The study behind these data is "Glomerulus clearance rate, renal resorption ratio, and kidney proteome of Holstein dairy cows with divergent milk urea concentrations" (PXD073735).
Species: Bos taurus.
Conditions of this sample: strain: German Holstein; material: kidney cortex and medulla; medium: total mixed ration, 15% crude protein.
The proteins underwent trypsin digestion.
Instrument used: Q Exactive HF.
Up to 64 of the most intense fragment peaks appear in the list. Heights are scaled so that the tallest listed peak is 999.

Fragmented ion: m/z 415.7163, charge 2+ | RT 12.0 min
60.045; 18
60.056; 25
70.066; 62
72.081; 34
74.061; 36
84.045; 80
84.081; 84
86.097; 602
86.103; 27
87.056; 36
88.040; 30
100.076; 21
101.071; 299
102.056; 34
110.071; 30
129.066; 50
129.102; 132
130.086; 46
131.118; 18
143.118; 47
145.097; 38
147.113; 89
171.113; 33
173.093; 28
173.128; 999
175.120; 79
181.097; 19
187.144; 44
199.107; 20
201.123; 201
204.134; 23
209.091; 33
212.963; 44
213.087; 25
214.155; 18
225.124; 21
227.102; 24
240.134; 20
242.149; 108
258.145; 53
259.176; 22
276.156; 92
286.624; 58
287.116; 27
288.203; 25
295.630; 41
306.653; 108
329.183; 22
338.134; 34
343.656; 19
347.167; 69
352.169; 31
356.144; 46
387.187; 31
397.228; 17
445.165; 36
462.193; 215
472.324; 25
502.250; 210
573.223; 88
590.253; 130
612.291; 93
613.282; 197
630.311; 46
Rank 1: SIQPEEK
Posterior probability: 80%
Observed mass: 829.418 Da
Fragment ions:
147.113: y1+ +K
276.156: y2+ +E
502.250: y4+ +PE
630.311: y5+ +Q
201.123: b2+ +SI
329.183: b3+ +Q
129.102: y1-H2O+
130.086: y1-NH3+
258.145: y2-H2O+
387.187: y3-H2O+
613.282: y5-NH3+
306.653: y5-H2O++
60.045: a1+
173.128: a2+
199.107: PE-CO internal
209.091: PE-H2O internal
227.102: PE internal
338.134: PEE-H2O internal
356.144: PEE internal
70.066: imm P
84.045: imm E-H2O
84.081: imm K-NH3
86.097: imm L/I
101.071: imm Q
102.056: imm E
Another precursor seems to contribute: AGLQDGDR (2+, m/z 416.20): b2+ 129.066, y1+ 175.120, b3+ 242.149, y3+ 347.167, y4+ 462.193, y5+ 590.253